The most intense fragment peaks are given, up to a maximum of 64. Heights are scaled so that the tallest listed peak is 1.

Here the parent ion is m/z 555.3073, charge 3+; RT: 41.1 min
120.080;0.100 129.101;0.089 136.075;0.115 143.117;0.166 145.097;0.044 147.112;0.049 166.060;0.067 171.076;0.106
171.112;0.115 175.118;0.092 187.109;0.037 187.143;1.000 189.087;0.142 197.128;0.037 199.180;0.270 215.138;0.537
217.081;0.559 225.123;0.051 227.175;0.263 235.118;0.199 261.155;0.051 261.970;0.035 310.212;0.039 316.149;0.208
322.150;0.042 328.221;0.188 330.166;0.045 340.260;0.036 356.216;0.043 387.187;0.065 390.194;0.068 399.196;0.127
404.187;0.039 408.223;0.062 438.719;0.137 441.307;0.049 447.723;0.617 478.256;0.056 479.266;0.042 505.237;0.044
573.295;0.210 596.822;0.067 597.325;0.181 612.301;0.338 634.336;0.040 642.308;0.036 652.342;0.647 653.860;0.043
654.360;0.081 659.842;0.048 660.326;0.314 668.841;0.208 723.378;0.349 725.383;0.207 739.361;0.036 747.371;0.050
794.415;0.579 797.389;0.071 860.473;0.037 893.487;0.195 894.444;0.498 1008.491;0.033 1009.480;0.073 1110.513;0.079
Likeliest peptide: TLLLLTDPHSPETAR
Conf.: near certain
Formula: C73H122N20O24
Theoretical neutral mass: 1662.8941 Da
Backbone bonds with an ion: 10 of 14
From protein: Neprilysin-1 (nep-1, Q18673)
Species: Caenorhabditis elegans
Peak identities:
120.080;0.100[?] 129.101;0.089[?] 136.075;0.115[?] 143.117;0.166[?] 145.097;0.044[?] 147.112;0.049[?] 166.060;0.067[?] 171.076;0.106[?]
171.112;0.115[?] 175.118;0.092[y1] 187.109;0.037[?] 187.143;1.000[a2] 189.087;0.142[internal TD-CO] 197.128;0.037[b2-H2O] 199.180;0.270[internal LL-CO] 215.138;0.537[b2]
217.081;0.559[internal TD] 225.123;0.051[?] 227.175;0.263[internal LL] 235.118;0.199[internal PH] 261.155;0.051[?] 261.970;0.035[?] 310.212;0.039[b3-H2O] 316.149;0.208[?]
322.150;0.042[y6-NH3++] 328.221;0.188[b3] 330.166;0.045[internal LTD] 340.260;0.036[internal LLL] 356.216;0.043[?] 387.187;0.065[?] 390.194;0.068[y7-H2O++] 399.196;0.127[y7++]
404.187;0.039[?] 408.223;0.062[?] 438.719;0.137[y8-H2O++] 441.307;0.049[b4] 447.723;0.617[y8++] 478.256;0.056[?] 479.266;0.042[?] 505.237;0.044[y9++]
573.295;0.210[y5] 596.822;0.067[?] 597.325;0.181[?] 612.301;0.338[y11++] 634.336;0.040[?] 642.308;0.036[y6-H2O] 652.342;0.647[?] 653.860;0.043[?]
654.360;0.081[?] 659.842;0.048[y12-H2O++] 660.326;0.314[y6] 668.841;0.208[y12++] 723.378;0.349[?] 725.383;0.207[y13++] 739.361;0.036[?] 747.371;0.050[?]
794.415;0.579[?] 797.389;0.071[y7] 860.473;0.037[?] 893.487;0.195[?] 894.444;0.498[y8] 1008.491;0.033[?] 1009.480;0.073[y9] 1110.513;0.079[y10]

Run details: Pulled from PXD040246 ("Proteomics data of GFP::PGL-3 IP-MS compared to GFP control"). Species of origin: Caenorhabditis elegans. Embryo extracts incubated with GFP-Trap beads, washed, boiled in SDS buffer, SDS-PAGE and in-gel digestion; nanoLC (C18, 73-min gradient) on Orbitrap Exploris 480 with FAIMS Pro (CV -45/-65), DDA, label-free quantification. Sample details: material: embryos; treatment: heat stress (26 °C); extract: GFP-Trap immunoprecipitation. The peptides result from digestion with trypsin. Spectra from Orbitrap Exploris 480, fragmentation method HCD.